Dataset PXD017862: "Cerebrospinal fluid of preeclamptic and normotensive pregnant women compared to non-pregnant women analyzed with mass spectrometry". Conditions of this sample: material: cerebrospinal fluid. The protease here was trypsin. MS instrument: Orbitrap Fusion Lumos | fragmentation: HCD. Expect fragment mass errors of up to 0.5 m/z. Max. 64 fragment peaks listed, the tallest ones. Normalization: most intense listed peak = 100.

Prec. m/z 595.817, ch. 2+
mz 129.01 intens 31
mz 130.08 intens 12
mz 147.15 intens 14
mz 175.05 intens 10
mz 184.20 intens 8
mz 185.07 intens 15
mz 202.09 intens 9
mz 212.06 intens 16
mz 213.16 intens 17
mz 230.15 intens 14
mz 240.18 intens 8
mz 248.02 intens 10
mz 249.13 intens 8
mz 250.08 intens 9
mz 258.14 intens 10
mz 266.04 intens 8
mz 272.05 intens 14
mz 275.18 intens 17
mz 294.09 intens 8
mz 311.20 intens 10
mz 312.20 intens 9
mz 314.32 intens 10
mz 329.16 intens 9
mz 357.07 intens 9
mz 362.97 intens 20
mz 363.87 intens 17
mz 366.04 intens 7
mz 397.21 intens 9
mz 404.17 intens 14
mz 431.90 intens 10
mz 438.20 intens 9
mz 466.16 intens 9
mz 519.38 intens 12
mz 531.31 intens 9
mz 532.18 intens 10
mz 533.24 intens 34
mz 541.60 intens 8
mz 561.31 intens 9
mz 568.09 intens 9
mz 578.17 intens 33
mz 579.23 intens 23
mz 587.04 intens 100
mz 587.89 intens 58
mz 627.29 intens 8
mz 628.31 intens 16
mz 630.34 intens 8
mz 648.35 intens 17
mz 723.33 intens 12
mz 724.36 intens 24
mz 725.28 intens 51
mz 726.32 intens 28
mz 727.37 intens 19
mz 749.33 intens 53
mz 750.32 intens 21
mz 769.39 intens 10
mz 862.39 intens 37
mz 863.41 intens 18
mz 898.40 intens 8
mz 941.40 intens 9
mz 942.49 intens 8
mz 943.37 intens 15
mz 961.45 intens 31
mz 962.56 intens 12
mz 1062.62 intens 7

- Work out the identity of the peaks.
  147.15: y1, 275.18: y2, 404.17: y3, 519.38: y4, 648.35: y5, 749.33: y6, 862.39: y7, 431.90: y7++, 961.45: y8, 1062.62: y9, 230.15: b2, 329.16: b3, 129.01: y1-H2O, 258.14: y2-NH3, 366.04: y6-H2O++, 212.06: b2-H2O, 311.20: b3-H2O, 769.39: b7-H2O, 898.40: b8-H2O, 202.09: a2, 587.04: precursor-H2O++, 750.32: y6 iso1, 863.41: y7 iso1, 962.56: y8 iso1

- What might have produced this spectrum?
  1. QTVLTEDEKK (prob. 99%)

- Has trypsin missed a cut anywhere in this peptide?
  1, located after K9.

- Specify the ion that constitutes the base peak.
  The ion observed at m/z 587.04 is precursor-H2O++. It represents the whole peptide after loss of water.

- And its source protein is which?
  Secretogranin-1 (CHGB, P05060), residues 645 to 654.

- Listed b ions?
  b2 and b3.